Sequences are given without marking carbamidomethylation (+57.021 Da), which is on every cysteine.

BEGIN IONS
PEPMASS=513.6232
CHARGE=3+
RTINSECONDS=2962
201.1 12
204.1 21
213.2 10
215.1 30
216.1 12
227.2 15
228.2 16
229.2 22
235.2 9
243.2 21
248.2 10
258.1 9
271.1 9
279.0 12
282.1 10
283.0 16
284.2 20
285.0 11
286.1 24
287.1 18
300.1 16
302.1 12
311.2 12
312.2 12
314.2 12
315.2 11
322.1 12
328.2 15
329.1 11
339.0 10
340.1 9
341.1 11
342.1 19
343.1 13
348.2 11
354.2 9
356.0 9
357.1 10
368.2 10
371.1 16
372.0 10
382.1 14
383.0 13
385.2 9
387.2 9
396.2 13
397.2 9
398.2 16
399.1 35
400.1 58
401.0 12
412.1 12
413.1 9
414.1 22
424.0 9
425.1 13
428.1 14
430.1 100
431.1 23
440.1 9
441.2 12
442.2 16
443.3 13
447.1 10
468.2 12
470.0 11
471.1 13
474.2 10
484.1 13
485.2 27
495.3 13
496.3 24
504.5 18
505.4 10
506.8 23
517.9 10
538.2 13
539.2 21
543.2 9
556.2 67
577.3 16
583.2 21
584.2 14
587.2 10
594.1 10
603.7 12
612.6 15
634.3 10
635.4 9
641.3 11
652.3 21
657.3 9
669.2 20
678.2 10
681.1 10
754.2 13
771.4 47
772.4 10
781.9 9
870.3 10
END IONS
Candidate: TLLNNLVNNLPEGK 0.99
Mods: none
Monoisotopic mass: 1537.8464 Da
Mass error: +0.9 ppm
Source protein: Ribosomal RNA small subunit methyltransferase A (rsmA, P37468)
Location: 238-251
Species: Bacillus subtilis
Precursor neutral mass: 1537.848 Da
Residues whose order the peaks leave open: T1-L2, P11-E12, G13-K14
Fragment assignments: 204.1 -> y2; 215.1 -> b2; 300.1 -> a3; 328.2 -> b3; 430.1 -> y4; 431.1 -> y4 isotope; 442.2 -> b4; 538.2 -> b5-H2O; 543.2 -> y5; 556.2 -> b5; 652.3 -> b6-NH3; 657.3 -> y6; 669.2 -> b6; 771.4 -> y7; 772.4 -> y7 isotope; 870.3 -> y8

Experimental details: Organism(s): Bacillus subtilis subsp. subtilis NCIB 3610 = ATCC 6051 = DSM 10. Conditions of this sample: strain: NCIB 3610; material: pellicle biofilm cells; time: 28 h. Enzymatic digestion was performed using trypsin. Fragmentation = HCD. MS2 resolution: low (0.5 m/z tolerance).